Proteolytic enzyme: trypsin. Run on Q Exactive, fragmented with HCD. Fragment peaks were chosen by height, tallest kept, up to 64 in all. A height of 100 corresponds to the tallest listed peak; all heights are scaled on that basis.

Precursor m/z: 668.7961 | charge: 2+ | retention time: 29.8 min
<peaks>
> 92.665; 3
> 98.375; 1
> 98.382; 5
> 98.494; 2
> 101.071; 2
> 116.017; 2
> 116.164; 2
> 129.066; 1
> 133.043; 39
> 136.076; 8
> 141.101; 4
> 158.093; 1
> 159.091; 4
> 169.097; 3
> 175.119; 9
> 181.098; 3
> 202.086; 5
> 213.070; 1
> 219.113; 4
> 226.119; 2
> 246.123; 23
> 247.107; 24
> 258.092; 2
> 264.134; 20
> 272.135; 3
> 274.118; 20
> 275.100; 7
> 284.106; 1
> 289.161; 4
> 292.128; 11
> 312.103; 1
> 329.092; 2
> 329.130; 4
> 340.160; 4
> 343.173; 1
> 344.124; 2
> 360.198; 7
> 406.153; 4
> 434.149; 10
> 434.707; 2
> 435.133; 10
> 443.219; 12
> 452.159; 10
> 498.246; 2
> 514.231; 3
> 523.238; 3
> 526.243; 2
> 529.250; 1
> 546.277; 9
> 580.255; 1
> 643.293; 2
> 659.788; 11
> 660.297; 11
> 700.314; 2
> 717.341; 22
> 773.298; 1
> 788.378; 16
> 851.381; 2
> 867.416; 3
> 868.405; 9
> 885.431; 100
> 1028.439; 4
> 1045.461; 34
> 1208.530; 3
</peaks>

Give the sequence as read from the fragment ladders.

Precursor neutral mass is 1335.578 Da (m/z 668.7961, charge state 2+).

The y series goes from the C-terminus, and its starting value is water plus a proton (19.018):
y1 175.119: +156.101 = R
y2 289.161: +114.042 = N
y3 360.198: +71.037 = A
y4 546.277: +186.079 = W
y6 717.341: +171.064 = a gap that could be G + N
y7 788.378: +71.037 = A
y8 885.431: +97.053 = P
y9 1045.461: +160.030 = C(+57.02)
y10 1208.530: +163.069 = Y
Last y ion to MH+: 128.05 = Q

b series read N-terminus first; origin at a proton (1.007):
b2 292.128: +291.121 = a gap that could be Q + Y
b3 452.159: +160.031 = C(+57.02)

Together the steps give QYC[Carbamidomethyl]PA[171.064]WANR, with each open stretch written as its mass.

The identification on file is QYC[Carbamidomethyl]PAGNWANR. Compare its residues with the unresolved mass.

171.064 = GN (calculated 171.064)
Its calculated mass is 1335.578 Da, and the precursor gives 1335.578.

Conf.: 99%
Assigned peaks:
885.431 y8
133.043 immonium C(cam)
1045.461 y9
717.341 y6
264.134 a2
274.118 b2-H2O
788.378 y7
443.219 y8++
292.128 b2
659.788 prec-H2O++
452.159 b3
434.149 b3-H2O
435.133 b3-NH3
175.119 y1
868.405 y8-NH3
546.277 y4
136.076 immonium Y
275.100 b2-NH3
360.198 y3
289.161 y2
1028.439 y9-NH3
141.101 int(PA-CO)
159.091 immonium W
340.160 int(PAGN)
329.130 int(C[Carbamidomethyl]PA)
169.097 int(PA)
272.135 y2-NH3
523.238 y9++
1208.530 y10
101.071 a1
226.119 int(PAG)
700.314 y6-NH3
643.293 y5-NH3
526.243 int(PAGNW)
258.092 int(C[Carbamidomethyl]P)
434.707 y8-NH3++
773.298 b7-H2O
529.250 y4-NH3
343.173 y3-NH3
129.066 int(AG)
158.093 y1-NH3